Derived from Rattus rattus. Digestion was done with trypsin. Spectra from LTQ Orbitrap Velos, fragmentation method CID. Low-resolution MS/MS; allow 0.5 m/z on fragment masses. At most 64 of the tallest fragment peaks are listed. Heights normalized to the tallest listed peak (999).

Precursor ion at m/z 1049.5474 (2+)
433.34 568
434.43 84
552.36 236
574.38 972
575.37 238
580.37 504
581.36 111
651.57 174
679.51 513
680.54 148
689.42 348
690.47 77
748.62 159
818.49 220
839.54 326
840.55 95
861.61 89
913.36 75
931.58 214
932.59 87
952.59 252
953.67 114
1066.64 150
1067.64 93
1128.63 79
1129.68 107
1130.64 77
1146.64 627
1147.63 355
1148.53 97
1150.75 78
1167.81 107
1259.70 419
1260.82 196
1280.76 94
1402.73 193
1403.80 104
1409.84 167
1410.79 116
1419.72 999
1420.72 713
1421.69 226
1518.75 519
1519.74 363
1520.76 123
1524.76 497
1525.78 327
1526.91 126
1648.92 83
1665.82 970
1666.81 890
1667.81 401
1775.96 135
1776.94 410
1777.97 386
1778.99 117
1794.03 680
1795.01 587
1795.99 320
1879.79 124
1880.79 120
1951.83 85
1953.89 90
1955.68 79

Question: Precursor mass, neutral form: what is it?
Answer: 2097.080 Da, which is the difference m/z − 1.00728 multiplied by 2.

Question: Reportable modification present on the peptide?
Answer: Modified: yes (an iTRAQ 8-plex tag on the N-terminus and carbamidomethylation on C4).

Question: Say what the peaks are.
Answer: 433.34 b1+ | 434.43 b1+ isotope | 552.36 a2+ | 574.38 y5+ | 575.37 y5+ isotope | 580.37 b2+ | 581.36 b2+ isotope | 651.57 a3+ | 679.51 b3+ | 680.54 b3+ isotope | 689.42 y6+ | 690.47 y6+ isotope | 818.49 y7+ | 839.54 b4+ | 840.55 b4+ isotope | 931.58 y8+ | 932.59 y8+ isotope | 952.59 b5+ | 953.67 b5+ isotope | 1066.64 b6+ | 1067.64 b6+ isotope | 1128.63 y10-H2O+ | 1129.68 y10-NH3+ | 1130.64 y10-NH3+ isotope | 1146.64 y10+ | 1147.63 y10+ isotope | 1150.75 b7-NH3+ | 1167.81 b7+ | 1259.70 y11+ | 1260.82 y11+ isotope | 1280.76 b8+ | 1402.73 y12-NH3+ | 1403.80 y12-NH3+ isotope | 1409.84 b9+ | 1410.79 b9+ isotope | 1419.72 y12+ | 1420.72 y12+ isotope | 1518.75 y13+ | 1519.74 y13+ isotope | 1524.76 b10+ | 1525.78 b10+ isotope | 1648.92 y14-NH3+ | 1665.82 y14+ | 1666.81 y14+ isotope

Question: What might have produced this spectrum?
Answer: (itraq8)-QFVC(cam)INTLEDTQAVR - very strong